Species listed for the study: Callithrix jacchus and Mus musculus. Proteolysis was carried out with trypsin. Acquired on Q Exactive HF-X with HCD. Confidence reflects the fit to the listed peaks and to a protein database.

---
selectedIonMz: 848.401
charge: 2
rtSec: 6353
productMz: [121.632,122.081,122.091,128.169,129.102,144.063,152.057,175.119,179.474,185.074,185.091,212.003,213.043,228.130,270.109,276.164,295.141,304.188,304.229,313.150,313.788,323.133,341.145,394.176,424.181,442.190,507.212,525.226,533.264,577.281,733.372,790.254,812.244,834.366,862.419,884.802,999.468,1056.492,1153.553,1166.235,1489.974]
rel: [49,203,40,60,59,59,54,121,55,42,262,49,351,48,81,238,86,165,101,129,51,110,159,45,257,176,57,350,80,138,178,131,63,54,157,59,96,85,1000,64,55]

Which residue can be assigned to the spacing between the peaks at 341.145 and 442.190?
Observed difference: 101.045. Matching residue: threonine (T). Residue mass: 101.048.

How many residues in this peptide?
Peptide length = 16 residues.

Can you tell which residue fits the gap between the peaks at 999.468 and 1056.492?
Gap of 57.024 observed, consistent with residue mass 57.021 for glycine (G).

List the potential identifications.
(pyro)-QASATTPGHESLQETR, confident, 99%

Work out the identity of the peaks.
y10: 1153.553
b6-H2O: 525.226
b5-H2O: 424.181
y2: 276.164
y6: 733.372
b5: 442.190
b4: 341.145
y7: 862.419
y10²⁺: 577.281
a4: 313.150
y1: 175.119
b4-H2O: 323.133
y8: 999.468
y9: 1056.492
b3: 270.109
y4: 533.264
b9: 834.366

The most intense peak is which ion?
The signal at m/z 1153.553 corresponds to y10, namely the last 10 residues (PGHESLQETR), charge 1+.

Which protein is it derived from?
Bassoon presynaptic cytomatrix protein (BSN, F6T4B8, Callithrix jacchus), residues 100 to 115.

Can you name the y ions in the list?
y1, y2, y4, y6, y7, y8, y9 and y10.

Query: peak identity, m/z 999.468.
The peak at m/z 999.468 is the ion y8, which here means the last 8 residues (HESLQETR), charge 1+.